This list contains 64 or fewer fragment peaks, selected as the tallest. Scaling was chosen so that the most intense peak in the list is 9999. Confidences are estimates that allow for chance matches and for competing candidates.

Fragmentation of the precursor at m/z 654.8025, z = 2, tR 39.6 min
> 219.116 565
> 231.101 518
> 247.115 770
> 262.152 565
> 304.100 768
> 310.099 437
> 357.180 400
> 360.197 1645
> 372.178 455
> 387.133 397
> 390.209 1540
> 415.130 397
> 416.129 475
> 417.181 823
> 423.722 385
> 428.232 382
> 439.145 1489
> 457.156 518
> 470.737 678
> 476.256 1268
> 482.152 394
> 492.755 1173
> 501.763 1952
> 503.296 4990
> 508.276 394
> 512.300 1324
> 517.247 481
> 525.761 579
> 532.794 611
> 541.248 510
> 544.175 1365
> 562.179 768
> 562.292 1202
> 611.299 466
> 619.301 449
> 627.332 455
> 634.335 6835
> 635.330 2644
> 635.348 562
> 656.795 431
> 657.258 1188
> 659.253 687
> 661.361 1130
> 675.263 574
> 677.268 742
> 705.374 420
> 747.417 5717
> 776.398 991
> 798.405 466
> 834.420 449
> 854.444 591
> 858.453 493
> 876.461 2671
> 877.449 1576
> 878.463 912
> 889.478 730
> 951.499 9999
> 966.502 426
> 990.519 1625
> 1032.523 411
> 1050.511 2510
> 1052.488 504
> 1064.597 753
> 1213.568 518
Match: EEC[Propionamide]ELMLQSR
Probability: 99%
Next best: -
Chemical formula: C52H89N15O20S2
Theoretical neutral mass: 1307.5850 Da
Protein match: Centrosomal protein of 170 kDa protein B (CEP170B, Q9Y4F5)
Organism: Homo sapiens
Explained peaks: 231.101 = a2, 262.152 = y2, 390.209 = y3, 415.130 = b3-H2O, 417.181 = int. C[Propionamide]EL, 503.296 = y4, 517.247 = y8-NH3 2+, 525.761 = y8 2+, 544.175 = b4-H2O, 562.179 = b4, 634.335 = y5, 657.258 = b5-H2O, 675.263 = b5, 747.417 = y6, 858.453 = y7-H2O, 876.461 = y7, 1050.511 = y8

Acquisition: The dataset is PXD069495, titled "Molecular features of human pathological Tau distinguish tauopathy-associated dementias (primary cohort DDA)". Sample: Homo sapiens. The digesting enzyme was trypsin. Run on timsTOF Pro.